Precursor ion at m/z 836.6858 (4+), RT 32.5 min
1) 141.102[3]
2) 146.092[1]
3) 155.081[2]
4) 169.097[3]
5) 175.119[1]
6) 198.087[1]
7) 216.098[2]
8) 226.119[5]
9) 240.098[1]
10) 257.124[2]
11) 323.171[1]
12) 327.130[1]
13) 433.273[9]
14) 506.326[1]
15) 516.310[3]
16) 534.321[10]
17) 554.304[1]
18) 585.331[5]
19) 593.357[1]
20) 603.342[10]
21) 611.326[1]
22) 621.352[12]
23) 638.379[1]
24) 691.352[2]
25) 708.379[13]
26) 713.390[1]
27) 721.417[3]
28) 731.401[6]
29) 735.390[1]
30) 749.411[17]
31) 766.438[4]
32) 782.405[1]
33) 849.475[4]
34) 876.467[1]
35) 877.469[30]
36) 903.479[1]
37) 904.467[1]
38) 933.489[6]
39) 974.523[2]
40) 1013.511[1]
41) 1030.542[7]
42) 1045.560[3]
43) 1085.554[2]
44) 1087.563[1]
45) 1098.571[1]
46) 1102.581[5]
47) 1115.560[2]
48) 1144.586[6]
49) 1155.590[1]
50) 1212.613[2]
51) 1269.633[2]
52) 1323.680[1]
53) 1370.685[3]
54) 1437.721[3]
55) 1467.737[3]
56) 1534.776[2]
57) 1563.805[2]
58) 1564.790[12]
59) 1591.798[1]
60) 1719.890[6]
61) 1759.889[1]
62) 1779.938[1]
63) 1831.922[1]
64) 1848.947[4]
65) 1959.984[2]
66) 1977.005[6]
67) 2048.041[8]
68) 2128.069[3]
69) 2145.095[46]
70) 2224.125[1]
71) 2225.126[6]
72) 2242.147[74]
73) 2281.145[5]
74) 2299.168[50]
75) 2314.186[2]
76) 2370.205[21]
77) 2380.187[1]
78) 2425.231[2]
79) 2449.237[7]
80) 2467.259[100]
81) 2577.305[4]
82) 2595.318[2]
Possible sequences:
  (+304.21)-QTSQQPAGPPAQQRPPPQ(+0.98)GGPPQPGPGPQR: probable
Elemental formula: C138[13C]7H228N44[15N]2O45
Calculated monoisotopic mass: 3342.7142 Da
Bonds covered: 23 of 29
Protein match: Synapsin-1 (Syn1, P09951)
Residues: 445-474
Organism: Rattus norvegicus
Observed mass: 3342.714 Da
Residues whose order the peaks leave open: Q13-R14, P17-Q18, P22-Q23, P26-Q29
Fragment assignments: 141.102 is PA-CO internal, 155.081 is GP internal, 169.097 is PA internal, 175.119 is y1, 198.087 is SQ-H2O internal, 216.098 is SQ internal, 226.119 is QP internal, 257.124 is QQ internal, 323.171 is PPQ internal, 433.273 is b1, 506.326 is a2, 516.310 is b2-H2O, 534.321 is b2, 554.304 is y5, 593.357 is a3, 603.342 is b3-H2O, 611.326 is y6, 621.352 is b3, 691.352 is y7-NH3, 708.379 is y7, 721.417 is a4, 731.401 is b4-H2O, 749.411 is b4, 849.475 is a5, 877.469 is b5, 933.489 is y9, 974.523 is b6, 1013.511 is y10-NH3, 1030.542 is y10, 1045.560 is b7, 1085.554 is b8-NH3, 1087.563 is y11, 1102.581 is b8, 1144.586 is y12, 1370.685 is y14, 1467.737 is y15, 1564.790 is y16, 1779.938 is b14, 1831.922 is y18-NH3, 1848.947 is y18, 1959.984 is y19-NH3, 1977.005 is y19, 2048.041 is y20, 2128.069 is y21-NH3, 2145.095 is y21, 2225.126 is y22-NH3, 2242.147 is y22, 2299.168 is y23, 2314.186 is b20, 2370.205 is y24, 2467.259 is y25, 2595.318 is y26

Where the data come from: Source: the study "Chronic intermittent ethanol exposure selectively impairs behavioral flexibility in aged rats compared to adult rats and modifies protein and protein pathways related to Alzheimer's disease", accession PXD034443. The sample comes from Rattus norvegicus. Recorded for this sample: material: hippocampus; time: aged (70 weeks old at start); tmt mix: ethanol gavage and water gavage rats; fraction: 15. The digest was prepared with trypsin. Instrument used: Q Exactive HF.